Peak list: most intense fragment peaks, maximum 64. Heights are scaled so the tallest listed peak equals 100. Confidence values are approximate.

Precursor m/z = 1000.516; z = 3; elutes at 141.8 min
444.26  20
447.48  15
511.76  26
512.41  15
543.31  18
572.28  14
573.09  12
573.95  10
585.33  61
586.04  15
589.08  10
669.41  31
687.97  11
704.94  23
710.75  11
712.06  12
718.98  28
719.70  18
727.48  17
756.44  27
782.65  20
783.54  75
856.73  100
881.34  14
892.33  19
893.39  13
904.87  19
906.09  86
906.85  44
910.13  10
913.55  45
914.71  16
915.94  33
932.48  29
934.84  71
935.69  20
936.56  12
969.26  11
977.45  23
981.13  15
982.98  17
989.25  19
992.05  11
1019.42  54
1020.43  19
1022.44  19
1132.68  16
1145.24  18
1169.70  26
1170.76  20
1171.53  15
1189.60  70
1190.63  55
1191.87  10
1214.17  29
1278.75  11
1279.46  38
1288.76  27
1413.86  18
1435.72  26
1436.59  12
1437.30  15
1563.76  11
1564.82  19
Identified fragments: 444.26 is y4 | 932.48 is y8 | 1019.42 is y9 | 1132.68 is y10 | 1189.60 is y11 | 1288.76 is y12 | 1435.72 is y13 | 1563.76 is y14 | 782.65 is y14++ | 915.94 is y17++ | 572.28 is b3 | 756.44 is b5 | 447.48 is b6++ | 511.76 is b7++ | 1169.70 is b8 | 585.33 is b8++ | 669.41 is b10++ | 1564.82 is b12 | 856.73 is b13++ | 906.09 is b14++ | 934.84 is b15++ | 1214.17 is b20++ | 1278.75 is y23++ or b21++ | 1020.43 is y9 13C | 1170.76 is b8 13C | 1190.63 is y11 13C | 1436.59 is y13 13C
Top candidate: [TMT6plex]-LTQLAHEFPAVQFVGISDEDEPTAR (confidence 0.99)
Mods: a TMT 6/10/11-plex tag on the N-terminus
Theoretical neutral mass: 2998.5239 Da
Termini: one end was not made by the enzyme
Order not shown by the fragments: L1-Q3, L4-A5, P9-A10, D18-D20, P22-R25

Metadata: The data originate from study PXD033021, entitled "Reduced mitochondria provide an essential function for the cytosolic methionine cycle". Sample organism: Paratrimastix pyriformis. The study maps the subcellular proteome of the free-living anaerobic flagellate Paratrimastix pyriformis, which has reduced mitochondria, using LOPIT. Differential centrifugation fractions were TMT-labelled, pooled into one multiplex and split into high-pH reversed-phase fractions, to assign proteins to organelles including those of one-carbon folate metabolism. The sample was digested using trypsin. Mass spectrometer Orbitrap Fusion, fragmentation CID. The fragment scans are low resolution (about ±0.5 m/z).